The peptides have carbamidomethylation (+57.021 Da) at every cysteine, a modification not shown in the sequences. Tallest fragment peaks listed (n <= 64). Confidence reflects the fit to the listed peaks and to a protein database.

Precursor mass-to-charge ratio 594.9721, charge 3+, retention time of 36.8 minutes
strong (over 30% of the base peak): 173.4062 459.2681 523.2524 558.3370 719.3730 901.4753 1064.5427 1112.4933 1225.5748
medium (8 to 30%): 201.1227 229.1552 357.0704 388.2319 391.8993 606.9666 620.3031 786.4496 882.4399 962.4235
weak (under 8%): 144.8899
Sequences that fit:
- VPDPNPVYDDLVANVR | 0.95
Modifications: none
Chemical formula: C79H123N21O26
Calculated mass: 1781.8948 Da
Precursor mass error: -0.2 ppm
Intensity explained: 82%
Cleavages seen: 9 of 15
Taxon: Ferrimicrobium acidiphilum
Order not fixed by the main ion series: V1-N5, N14-R16
Assignments:
  388.23 y3
  459.27 y4
  523.25 b5
  558.34 y5
  620.30 b6
  719.37 b7
  786.45 y7
  882.44 b8
  901.48 y8
  1064.54 y9
  1112.49 b10
  1225.57 b11

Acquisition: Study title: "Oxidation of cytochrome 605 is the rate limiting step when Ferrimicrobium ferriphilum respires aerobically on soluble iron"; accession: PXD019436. Sample organism: Ferrimicrobium acidiphilum DSM 19497. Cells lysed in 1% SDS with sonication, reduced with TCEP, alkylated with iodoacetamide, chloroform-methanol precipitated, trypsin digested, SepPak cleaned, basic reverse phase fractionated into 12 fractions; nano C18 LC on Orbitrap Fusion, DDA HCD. The sample: strain: DSM 19497; material: cells. Proteins were subjected to digestion with trypsin. Instrument: Orbitrap Fusion (fragmentation by HCD).